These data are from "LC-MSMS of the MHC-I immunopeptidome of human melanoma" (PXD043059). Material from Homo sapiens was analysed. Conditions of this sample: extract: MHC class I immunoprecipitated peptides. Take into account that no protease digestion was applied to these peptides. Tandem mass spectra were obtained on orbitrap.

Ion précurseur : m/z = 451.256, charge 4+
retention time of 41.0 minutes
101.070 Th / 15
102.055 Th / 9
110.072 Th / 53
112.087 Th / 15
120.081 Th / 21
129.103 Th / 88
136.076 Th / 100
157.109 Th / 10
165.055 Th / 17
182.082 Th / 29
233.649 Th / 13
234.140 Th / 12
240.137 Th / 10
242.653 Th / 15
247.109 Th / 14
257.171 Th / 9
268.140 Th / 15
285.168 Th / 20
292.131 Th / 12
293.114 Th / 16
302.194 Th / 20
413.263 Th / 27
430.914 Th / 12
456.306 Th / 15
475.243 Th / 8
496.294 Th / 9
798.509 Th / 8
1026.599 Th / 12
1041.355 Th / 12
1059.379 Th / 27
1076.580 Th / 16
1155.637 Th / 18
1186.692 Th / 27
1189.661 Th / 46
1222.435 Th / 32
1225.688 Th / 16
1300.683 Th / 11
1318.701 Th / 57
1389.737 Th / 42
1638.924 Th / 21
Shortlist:
* RQKAELGRFLRHQY	0.90
Modified residues: none
Matched intensity: 59%
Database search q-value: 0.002
From protein: Trichoplein keratin filament-binding protein (TCHP, Q9BT92)
Order not fixed by the main ion series: R1-Q2, G7-Q13
Matched peaks: Q immonium at 101.070, E immonium at 102.055, H immonium at 110.072, R-NH3 immonium at 112.087, F immonium at 120.081, Y immonium at 136.076, y1 at 182.082, b4-H2O^2 at 233.649, b4-NH3^2 at 234.140, b4^2 at 242.653, a2 at 257.171, b2-NH3 at 268.140, b2 at 285.168, y2-H2O at 292.131, y2-NH3 at 293.114, b3 at 413.263, y8 at 1076.580, y9 at 1189.661, y10-H2O at 1300.683, y10 at 1318.701, y11 at 1389.737